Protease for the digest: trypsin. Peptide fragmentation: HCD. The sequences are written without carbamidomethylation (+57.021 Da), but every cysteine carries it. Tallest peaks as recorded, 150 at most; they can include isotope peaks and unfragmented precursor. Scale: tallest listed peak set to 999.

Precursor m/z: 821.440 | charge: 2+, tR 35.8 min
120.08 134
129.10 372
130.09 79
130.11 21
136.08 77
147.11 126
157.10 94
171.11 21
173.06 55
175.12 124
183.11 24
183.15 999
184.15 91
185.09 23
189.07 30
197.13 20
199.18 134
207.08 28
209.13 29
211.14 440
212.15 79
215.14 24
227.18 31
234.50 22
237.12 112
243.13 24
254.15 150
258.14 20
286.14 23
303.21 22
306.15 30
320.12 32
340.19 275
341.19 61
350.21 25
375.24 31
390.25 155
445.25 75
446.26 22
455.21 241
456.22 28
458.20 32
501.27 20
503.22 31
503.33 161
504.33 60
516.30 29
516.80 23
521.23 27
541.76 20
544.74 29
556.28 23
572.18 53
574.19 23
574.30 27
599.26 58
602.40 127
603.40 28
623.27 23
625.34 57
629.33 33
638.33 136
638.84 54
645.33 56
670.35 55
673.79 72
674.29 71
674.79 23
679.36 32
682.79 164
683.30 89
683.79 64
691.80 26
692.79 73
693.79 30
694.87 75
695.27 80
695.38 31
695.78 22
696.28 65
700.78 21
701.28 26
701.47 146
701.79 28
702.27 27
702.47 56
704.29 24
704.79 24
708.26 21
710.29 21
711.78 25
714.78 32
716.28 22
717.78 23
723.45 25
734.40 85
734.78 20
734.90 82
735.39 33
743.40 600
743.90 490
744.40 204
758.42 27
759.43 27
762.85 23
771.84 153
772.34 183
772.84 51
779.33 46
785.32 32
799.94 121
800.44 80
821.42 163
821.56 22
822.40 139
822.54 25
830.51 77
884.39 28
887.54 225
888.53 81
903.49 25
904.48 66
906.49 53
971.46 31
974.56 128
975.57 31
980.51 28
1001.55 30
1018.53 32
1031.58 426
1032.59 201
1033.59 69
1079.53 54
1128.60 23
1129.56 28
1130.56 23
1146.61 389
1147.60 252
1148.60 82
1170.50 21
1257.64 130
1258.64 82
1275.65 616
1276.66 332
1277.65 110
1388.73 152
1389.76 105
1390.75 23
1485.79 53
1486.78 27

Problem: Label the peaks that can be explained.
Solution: 183.15 internal PI-CO, 1275.65 y12, 743.40 y14++, 743.90 y14++ M+1, 211.14 internal PI, 1031.58 y10, 1146.61 y11, 129.10 a1, 1276.66 y12 M+1, 340.19 internal PIE, 1147.60 y11 M+1, 455.21 internal PIED, 887.54 y8, 744.40 y14++ M+2, 1032.59 y10 M+1, 503.33 y4, 390.25 y3, 1388.73 y13, 254.15 b2, 701.47 y6, 638.33 y12++, 1257.64 y12-H2O, 974.56 y9, 602.40 y5, 147.11 y1, 1277.65 y12 M+2, 157.10 b1, 184.15 internal PI-CO M+1, 734.40 y14-H2O++, 1148.60 y11 M+2, 734.90 y14-H2O++ M+1, 1258.64 y12-H2O M+1, 888.53 y8 M+1, 130.09 y1-NH3, 212.15 internal PI M+1, 830.51 y7, 694.87 y13++, 1033.59 y10 M+2, 341.19 internal PIE M+1, 504.33 y4 M+1, 599.26 internal PIEDGS, 702.47 y6 M+1, 173.06 internal DG, 1485.79 y14, 735.39 y14-H2O++ M+2, 629.33 y12-H2O++, 975.57 y9 M+1, 695.38 y13++ M+1, 516.30 y10++, 456.22 internal PIED M+1, 603.40 y5 M+1, 1486.78 y14 M+1, 215.14 internal IE-CO, 243.13 internal IE, 1128.60 y11-H2O, 516.80 y10++ M+1, 286.14 internal GEV, 303.21 y2, 130.11 a1 M+1

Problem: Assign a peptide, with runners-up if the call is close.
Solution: [Carbamyl]-IPIEDGSGEVVLSRK
Chance of being right: 90%